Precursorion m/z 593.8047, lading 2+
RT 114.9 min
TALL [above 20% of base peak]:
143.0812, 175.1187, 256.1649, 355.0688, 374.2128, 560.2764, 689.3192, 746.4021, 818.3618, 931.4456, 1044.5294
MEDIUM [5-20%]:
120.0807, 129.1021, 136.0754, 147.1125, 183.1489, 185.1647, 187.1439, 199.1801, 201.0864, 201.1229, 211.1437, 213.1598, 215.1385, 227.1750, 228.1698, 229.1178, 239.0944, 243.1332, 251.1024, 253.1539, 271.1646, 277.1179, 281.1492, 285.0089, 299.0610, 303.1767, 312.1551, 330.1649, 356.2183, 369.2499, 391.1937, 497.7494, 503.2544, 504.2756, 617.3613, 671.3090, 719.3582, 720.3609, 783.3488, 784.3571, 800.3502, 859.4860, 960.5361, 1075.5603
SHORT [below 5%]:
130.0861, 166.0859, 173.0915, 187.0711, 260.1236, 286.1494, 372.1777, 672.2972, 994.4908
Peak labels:
y1 +R	175.1187
y2 +Q	303.1767
y3 +A	374.2128
y4 +E	503.2544
y5 +G	560.2764
y6 +E	689.3192
y7 +E	818.3618
y8 +L	931.4456
y9 +L	1044.5294
b1 +[Carbamyl]-V	143.0812
b2 +L	256.1649
b3 +L	369.2499
y2-NH3	286.1494
y6-H2O	671.3090
y6-NH3	672.2972
y7-H2O	800.3502
b9-H2O	994.4908
a2	228.1698
EA-CO internal	173.0915
EG internal	187.0711
LL-CO internal	199.1801
EA internal	201.0864
LE-CO internal	215.1385
LL internal	227.1750
LE internal	243.1332
LLE internal	356.2183
LEE internal	372.1777
Plausible peptides: {"[Carbamyl]-VLLEEGEAQR": 0.99}
Matched intensity: 63%
Species: Homo sapiens
Measured neutral mass: 1185.595 Da
Residues the ladder does not order: none

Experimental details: The sample was sourced from Homo sapiens. The peptides come from proteins digested with trypsin. The technique used to fragment the peptides was HCD.